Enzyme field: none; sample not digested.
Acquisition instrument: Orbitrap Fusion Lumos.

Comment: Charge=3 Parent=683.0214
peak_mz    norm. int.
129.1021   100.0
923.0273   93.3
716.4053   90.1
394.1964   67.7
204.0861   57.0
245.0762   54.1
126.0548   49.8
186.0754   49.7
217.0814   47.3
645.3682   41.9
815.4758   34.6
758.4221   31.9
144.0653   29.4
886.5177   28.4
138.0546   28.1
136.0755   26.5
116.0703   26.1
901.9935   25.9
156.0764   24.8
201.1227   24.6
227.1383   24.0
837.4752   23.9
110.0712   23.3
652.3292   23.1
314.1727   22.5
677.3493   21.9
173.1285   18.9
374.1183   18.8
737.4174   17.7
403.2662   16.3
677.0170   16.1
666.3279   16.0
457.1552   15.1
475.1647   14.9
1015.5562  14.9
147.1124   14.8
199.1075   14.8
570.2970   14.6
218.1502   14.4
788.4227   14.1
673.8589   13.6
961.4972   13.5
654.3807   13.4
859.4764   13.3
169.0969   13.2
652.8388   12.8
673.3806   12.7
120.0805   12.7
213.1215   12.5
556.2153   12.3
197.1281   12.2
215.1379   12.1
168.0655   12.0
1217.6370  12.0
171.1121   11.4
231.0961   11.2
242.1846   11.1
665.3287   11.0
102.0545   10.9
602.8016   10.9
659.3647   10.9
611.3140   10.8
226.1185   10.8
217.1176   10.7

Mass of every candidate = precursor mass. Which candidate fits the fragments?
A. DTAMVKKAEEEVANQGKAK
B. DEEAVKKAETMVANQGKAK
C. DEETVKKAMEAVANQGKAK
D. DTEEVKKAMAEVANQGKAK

Choice C, DEETVKKAMEAVANQGKAK.

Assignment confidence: confident
Annotated peaks: 102.0545 imm E, 129.1021 y1-H2O, 147.1124 y1, 201.1227 y2-NH3, 217.0814 a2, 218.1502 y2, 245.0762 b2, 374.1183 b3, 403.2662 y4, 457.1552 b4-H2O, 475.1647 b4, 556.2153 b5-H2O, 645.3682 y6, 666.3279 b12^2, 677.0170 precursor-H2O^3, 677.3493 precursor-NH3^3, 716.4053 y7, 737.4174 y14^2, 815.4758 y8, 837.4752 y16^2, 886.5177 y9, 901.9935 y17^2, 1015.5562 y10, 1217.6370 y12